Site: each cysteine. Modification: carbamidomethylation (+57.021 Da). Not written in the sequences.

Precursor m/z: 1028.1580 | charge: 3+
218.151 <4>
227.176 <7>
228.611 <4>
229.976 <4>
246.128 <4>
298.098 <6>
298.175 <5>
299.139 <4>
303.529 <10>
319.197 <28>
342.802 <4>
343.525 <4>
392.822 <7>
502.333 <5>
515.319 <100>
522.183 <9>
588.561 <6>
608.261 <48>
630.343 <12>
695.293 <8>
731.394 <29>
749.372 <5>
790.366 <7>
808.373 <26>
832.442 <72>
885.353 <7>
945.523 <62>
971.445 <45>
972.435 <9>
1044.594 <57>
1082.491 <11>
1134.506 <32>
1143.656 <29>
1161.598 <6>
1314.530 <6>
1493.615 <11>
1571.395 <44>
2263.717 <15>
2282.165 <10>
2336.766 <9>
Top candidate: HCGGPVSLYYDNESSCLVVLTTDPVTAK
Match probability: 99%
Calculated mass: 3081.4423 Da; Precursor mass error: +3.2 ppm; Matched intensity: 75%; Bond coverage: 15 of 27; Taxon: Schistosoma mansoni; Order not shown by the fragments: H1-C2, G3-V6, D11-L17, P24-V25, A27-K28
Fragment assignments: y2 at 218.15, y3 at 319.20, y5 at 515.32, y6 at 630.34, y7 at 731.39, y8 at 832.44, y9 at 945.52, y10 at 1044.59, y11 at 1143.66, b2 at 298.10, b6 at 608.26, b7 at 695.29, b8 at 808.37, b9 at 971.45, b10 at 1134.51, b8-H2O at 790.37, internal-PVT at 298.18, internal-YDNE at 522.18

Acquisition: The analysed material came from Schistosoma mansoni. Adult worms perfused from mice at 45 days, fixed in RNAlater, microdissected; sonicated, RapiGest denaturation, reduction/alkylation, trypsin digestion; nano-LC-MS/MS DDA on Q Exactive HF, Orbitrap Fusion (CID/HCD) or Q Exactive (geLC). Recorded for this sample: material: esophageal fragment; time: adult, 45 days after mouse infection. Proteins were subjected to digestion with trypsin.